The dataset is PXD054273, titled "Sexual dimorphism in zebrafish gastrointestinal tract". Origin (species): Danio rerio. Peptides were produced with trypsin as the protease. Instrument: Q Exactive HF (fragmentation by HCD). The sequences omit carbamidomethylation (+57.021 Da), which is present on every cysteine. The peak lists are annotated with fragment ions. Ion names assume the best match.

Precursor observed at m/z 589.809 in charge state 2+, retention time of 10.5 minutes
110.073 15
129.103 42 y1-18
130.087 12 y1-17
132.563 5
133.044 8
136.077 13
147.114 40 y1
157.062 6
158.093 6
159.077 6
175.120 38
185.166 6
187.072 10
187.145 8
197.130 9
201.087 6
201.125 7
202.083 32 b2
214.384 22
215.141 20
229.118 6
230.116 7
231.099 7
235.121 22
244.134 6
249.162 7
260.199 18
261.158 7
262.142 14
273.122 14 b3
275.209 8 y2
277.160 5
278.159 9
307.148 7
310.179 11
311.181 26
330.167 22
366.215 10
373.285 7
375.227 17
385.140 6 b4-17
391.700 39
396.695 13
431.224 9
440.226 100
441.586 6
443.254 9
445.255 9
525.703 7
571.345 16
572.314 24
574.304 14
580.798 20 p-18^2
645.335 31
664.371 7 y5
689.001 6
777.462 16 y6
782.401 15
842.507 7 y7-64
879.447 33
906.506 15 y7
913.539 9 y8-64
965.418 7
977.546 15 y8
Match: SNAEIM(ox)EIKK
Match confidence: near certain, 99%
Explained intensity: 25%
Bond coverage: 6 of 9
Source protein: Annexin (anxa2a, Q804G9)
Protein's organism: Danio rerio
Neutral mass: 1177.603 Da
Order taken from the database: S1-N2, M6-I8